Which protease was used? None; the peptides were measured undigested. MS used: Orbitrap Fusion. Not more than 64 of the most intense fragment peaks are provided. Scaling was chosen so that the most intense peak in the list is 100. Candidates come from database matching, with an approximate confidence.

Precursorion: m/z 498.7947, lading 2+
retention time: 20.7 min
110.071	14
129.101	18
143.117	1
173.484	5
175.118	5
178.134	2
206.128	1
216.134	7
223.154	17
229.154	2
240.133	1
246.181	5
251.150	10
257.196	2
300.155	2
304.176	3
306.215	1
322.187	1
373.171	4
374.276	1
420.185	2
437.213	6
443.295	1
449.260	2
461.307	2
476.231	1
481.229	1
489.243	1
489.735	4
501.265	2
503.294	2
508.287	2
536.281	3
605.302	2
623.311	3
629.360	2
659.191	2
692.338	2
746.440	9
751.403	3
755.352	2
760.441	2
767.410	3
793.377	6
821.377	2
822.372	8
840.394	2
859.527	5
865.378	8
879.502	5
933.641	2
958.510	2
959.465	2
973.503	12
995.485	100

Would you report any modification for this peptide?
No modification to report.

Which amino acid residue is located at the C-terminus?
That is valine (V).

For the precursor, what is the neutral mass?
Computed: 995.575 Da. Method: (m/z − 1.00728) × 2.

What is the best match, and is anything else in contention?
  HIADVSKKV (high)

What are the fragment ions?
246.181: y2
374.276: y3
461.307: y4
746.440: y7
859.527: y8
251.150: b2
322.187: b3
437.213: b4
536.281: b5
623.311: b6
751.403: b7
879.502: b8
229.154: y2-NH3
443.295: y4-H2O
304.176: b3-H2O
605.302: b6-H2O
223.154: a2
508.287: a5
300.155: internal IAD
373.171: internal ADVS
110.071: immonium H

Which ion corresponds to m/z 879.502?
m/z 879.502 represents b8, namely the first 8 residues (HIADVSKK), charge 1+.